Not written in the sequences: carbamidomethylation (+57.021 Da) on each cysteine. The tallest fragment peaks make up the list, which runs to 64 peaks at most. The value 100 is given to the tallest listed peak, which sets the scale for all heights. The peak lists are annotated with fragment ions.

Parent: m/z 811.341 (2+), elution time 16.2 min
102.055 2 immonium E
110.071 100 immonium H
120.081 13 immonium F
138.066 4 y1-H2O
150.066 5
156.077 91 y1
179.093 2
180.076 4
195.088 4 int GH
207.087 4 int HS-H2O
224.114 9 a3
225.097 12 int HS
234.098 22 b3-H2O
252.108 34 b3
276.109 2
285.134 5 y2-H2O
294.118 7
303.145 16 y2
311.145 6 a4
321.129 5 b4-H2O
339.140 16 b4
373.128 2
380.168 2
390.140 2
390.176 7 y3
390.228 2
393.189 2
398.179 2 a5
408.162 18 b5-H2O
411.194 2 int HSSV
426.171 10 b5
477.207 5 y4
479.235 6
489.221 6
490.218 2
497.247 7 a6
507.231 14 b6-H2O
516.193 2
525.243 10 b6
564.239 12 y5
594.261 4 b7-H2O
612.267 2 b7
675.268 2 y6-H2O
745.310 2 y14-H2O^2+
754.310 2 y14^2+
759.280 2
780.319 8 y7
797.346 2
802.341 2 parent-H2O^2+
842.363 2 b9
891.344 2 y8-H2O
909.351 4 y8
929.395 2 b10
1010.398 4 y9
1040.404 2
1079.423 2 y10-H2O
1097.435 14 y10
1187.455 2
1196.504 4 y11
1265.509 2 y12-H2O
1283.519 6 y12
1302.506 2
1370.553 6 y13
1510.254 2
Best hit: GGHSSVSTESESSSFH
Assignment confidence: confident, 99%
Molecular formula: C65H96N20O29; Share of listed intensity explained: 90%; Cleavages seen: 14 of 15; From protein: C-X-C chemokine receptor type 4 (CXCR4, P61073); Species: Homo sapiens; Stretches of unproven order: none

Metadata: Sample from Homo sapiens. HLA-DQ was affinity purified with anti-DQ antibody SPV-L3, and peptides were acid eluted and desalted on C18 tips. Analysis used nano-LC on a PepMap C18 15 cm column with a 45 min gradient, Q Exactive data-dependent MS/MS, and MaxQuant label-free quantification. Recorded for this sample: strain: EBV-transformed B-lymphoblastoid cell line; material: cells; medium: RPMI with 10% fetal calf serum; extract: HLA-DQ bound peptides, anti-DQ affinity purification and acid elution; method: nano-LC C18, Q Exactive data-dependent acquisition, positive mode. Tandem mass spectra were obtained by HCD.